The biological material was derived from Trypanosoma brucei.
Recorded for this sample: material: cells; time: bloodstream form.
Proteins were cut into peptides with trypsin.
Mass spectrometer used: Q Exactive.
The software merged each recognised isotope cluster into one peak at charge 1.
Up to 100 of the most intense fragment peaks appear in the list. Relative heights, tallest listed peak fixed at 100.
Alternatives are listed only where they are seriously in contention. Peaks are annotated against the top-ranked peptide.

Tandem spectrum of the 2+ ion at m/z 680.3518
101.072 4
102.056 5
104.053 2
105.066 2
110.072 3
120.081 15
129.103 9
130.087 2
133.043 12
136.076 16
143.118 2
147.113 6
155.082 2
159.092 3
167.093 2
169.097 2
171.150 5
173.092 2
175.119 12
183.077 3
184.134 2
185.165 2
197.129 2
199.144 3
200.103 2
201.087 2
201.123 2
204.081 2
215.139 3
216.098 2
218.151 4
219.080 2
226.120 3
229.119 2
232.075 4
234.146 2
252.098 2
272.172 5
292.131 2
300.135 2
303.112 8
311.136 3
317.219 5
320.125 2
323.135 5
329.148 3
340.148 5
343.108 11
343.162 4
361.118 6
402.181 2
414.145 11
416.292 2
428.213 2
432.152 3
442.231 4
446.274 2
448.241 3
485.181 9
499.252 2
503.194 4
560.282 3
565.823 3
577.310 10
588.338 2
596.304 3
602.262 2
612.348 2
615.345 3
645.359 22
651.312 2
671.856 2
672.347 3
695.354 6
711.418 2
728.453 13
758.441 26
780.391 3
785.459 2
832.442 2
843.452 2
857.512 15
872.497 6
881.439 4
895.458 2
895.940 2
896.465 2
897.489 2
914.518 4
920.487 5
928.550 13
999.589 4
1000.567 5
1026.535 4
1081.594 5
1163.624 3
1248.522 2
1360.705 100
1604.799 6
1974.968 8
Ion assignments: 147.113 (y1), 218.151 (y2), 317.219 (y3), 416.292 (y4), 588.338 (y6), 645.359 (y7), 758.441 (y8), 857.512 (y9), 928.550 (y10), 999.589 (y11), 201.087 (b2), 361.118 (b3), 432.152 (b4), 503.194 (b5), 602.262 (b6), 129.103 (y1-H2O), 130.087 (y1-NH3), 201.123 (y2-NH3), 183.077 (b2-H2O), 343.108 (b3-H2O), 414.145 (b4-H2O), 485.181 (b5-H2O), 102.056 (a1), 173.092 (a2), 303.112 (internal AC[Carbamidomethyl]A), 329.148 (internal GGDV), 343.162 (internal LGGD), 402.181 (internal C[Carbamidomethyl]AAV), 133.043 (immonium C(cam))
Shortlist: {"EAC[Carbamidomethyl]AAVLGGDVVAK": 0.99}
Modified residues: carbamidomethylation on C3
Chemical formula: C57H98N16O20S
Calculated mass: 1358.6864 Da
Explained intensity: 35%
Protein's organism: Trypanosoma brucei
Neutral mass: 1358.689 Da
Residues whose order the peaks leave open: E1-A2, G9-D10